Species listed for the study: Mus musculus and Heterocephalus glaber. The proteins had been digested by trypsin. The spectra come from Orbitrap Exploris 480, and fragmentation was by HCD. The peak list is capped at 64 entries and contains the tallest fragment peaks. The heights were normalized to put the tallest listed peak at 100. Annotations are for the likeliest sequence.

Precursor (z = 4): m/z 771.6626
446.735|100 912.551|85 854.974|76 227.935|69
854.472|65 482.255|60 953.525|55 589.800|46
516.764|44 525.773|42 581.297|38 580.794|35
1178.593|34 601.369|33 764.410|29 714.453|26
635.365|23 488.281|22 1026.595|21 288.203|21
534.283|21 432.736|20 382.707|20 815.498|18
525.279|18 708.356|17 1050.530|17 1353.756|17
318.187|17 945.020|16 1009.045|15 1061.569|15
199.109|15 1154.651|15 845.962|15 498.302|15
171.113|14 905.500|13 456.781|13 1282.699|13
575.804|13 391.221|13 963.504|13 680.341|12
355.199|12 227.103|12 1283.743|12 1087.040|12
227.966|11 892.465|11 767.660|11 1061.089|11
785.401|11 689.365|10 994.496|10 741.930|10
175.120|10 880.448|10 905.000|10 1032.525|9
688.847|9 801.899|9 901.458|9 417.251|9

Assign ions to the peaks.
{"175.120": "y1", "288.203": "y2", "417.251": "y3", "488.281": "y4", "601.369": "y5", "714.453": "y6", "815.498": "y7", "912.551": "y8", "456.781": "y8++", "1026.595": "y9", "1154.651": "y10", "1282.699": "y11", "1353.756": "y12", "854.472": "y15++", "905.000": "y16++", "953.525": "y17++", "498.302": "b4", "635.365": "b5", "318.187": "b5++", "764.410": "b6", "382.707": "b6++", "892.465": "b7", "446.735": "b7++", "963.504": "b8", "482.255": "b8++", "1050.530": "b9", "525.773": "b9++", "1178.593": "b10", "589.800": "b10++", "688.847": "b12++", "801.899": "b14++", "901.458": "b16++", "845.962": "y15-NH3++", "945.020": "y17-NH3++", "1009.045": "y18-NH3++", "1032.525": "b9-H2O", "516.764": "b9-H2O++", "580.794": "b10-H2O++", "680.341": "b12-NH3++", "171.113": "int(PT-CO)", "199.109": "int(PT)", "227.103": "int(PE)", "355.199": "int(PEK)", "581.297": "b10-H2O++ isotope", "854.974": "y15++ isotope", "905.500": "y16++ isotope"}

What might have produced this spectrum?
LRVEHEQASQPTPEKAQQNPTLLAELR 0.99

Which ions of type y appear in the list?
y1, y2, y3, y4, y5, y6, y7, y8, y9, y10, y11, y12, y15, y16 and y17.